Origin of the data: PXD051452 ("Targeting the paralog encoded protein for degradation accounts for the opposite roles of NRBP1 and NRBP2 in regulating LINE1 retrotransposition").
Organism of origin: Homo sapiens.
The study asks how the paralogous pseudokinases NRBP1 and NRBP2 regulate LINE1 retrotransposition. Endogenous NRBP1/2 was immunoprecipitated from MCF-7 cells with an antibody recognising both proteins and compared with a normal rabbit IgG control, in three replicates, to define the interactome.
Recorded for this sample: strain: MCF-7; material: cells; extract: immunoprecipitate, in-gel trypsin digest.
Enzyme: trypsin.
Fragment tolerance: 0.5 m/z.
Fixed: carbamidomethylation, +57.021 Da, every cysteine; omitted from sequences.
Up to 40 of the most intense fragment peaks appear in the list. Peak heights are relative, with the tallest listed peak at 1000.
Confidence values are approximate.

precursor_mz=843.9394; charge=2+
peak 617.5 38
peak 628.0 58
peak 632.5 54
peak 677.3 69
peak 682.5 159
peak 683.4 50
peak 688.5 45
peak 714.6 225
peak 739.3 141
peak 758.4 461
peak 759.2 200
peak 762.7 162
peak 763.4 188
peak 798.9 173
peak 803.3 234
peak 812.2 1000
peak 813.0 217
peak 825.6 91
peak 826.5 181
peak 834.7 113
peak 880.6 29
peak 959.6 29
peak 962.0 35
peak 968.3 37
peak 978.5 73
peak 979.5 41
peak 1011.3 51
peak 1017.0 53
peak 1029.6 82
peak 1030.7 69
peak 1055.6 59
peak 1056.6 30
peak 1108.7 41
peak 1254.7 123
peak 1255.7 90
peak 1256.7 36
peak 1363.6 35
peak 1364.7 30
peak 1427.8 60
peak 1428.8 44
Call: AM(ox)LTPKPAGGDEKDIK
Conf.: highly likely, 90%
Modifications: oxidation on M2; Elemental formula: C72H123N19O25S; Precursor error: -0.9 ppm; Intensity explained: 22%; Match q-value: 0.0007; Protein: Proliferation marker protein Ki-67 (MKI67, P46013); Position in protein: 1173-1188; Precursor neutral mass: 1685.864 Da; Order taken from the database: A1-T4, P5-K6, P7-A8, G9-D11, E12-D14, I15-K16
Fragment assignments:
714.6 b14 2+
826.5 b8
1254.7 y12
1255.7 y12 iso1
1029.6 y10
1030.7 y10 iso1
1427.8 b14
1055.6 b11
628.0 y12 2+
632.5 y5
1428.8 b14 iso1
1056.6 b11 iso1